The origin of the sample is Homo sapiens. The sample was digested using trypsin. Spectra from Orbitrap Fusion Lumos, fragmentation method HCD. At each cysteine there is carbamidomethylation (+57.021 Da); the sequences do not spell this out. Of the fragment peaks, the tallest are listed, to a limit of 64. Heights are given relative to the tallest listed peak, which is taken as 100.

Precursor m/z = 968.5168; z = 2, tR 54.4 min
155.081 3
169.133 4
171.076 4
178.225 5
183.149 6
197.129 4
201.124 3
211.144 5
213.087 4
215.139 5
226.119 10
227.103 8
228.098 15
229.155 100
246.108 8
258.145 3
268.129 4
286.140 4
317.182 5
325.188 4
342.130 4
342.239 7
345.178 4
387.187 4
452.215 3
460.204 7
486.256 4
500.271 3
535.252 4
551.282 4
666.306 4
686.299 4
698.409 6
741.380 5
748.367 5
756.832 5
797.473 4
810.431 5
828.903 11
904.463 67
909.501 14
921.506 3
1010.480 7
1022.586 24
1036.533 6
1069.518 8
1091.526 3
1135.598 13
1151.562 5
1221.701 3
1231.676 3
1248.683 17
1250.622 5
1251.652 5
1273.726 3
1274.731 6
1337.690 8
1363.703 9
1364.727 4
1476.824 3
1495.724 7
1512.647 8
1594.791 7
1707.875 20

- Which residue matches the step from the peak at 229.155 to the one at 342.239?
  A gap of 113.084 fits leucine or isoleucine (L/I), residue mass 113.084.

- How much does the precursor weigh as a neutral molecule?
  The value is 1935.019 Da, the product of (m/z − 1.00728) and 2.

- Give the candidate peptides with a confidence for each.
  {"SSAVDPEPQVKLEDVLPL": "high"}

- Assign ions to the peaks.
  229.16  y2
342.24  y3
1476.82  y13
246.11  b3
345.18  b4
460.20  b5
686.30  b7
1010.48  b10
1251.65  b12
1495.72  b14
748.37  b14 2+
1594.79  b15
1707.88  b16
211.14  y2-H2O
228.10  b3-H2O
317.18  a4
258.15  int(SAV)
286.14  int(AVD)
325.19  int(PQV)
342.13  int(DPE)
452.22  int(PEPQ)
486.26  int(KLED)
551.28  int(PEPQV)

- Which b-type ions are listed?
  b3, b4, b5, b7, b10, b12, b14, b15 and b16.

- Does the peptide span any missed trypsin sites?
  After K11; 1 in total.

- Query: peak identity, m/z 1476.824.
  The signal at m/z 1476.824 corresponds to y13, namely the last 13 residues (PEPQVKLEDVLPL), charge 1+.